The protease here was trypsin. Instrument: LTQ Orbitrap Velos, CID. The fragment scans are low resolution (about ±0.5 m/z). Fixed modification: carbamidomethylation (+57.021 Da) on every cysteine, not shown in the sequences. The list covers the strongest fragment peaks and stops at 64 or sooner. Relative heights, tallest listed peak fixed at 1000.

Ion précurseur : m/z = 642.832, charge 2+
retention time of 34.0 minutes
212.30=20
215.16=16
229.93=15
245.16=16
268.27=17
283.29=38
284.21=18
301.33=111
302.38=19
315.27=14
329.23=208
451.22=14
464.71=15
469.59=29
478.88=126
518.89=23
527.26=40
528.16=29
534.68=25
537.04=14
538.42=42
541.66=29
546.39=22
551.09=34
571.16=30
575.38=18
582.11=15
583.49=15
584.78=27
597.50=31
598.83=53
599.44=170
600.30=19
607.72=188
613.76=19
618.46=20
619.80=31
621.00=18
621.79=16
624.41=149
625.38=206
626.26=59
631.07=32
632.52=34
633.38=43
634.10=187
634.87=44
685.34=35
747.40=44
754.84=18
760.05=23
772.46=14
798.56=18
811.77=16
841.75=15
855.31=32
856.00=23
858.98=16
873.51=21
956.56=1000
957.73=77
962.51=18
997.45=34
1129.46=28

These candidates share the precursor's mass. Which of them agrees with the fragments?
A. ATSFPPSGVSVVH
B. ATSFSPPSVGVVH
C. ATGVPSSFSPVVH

C: ATGVPSSFSPVVH. The b and y ions that match come to 3 for A, 3 for B and 14 for C.

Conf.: 0.99
Fragment annotation:
ion	m/z
a4	301.33
b4	329.23
y9++	478.88
y5	538.42
y12++	607.72
prec-H2O++	634.10
y6	685.34
b8	747.40
y9	956.56
y9 iso1	957.73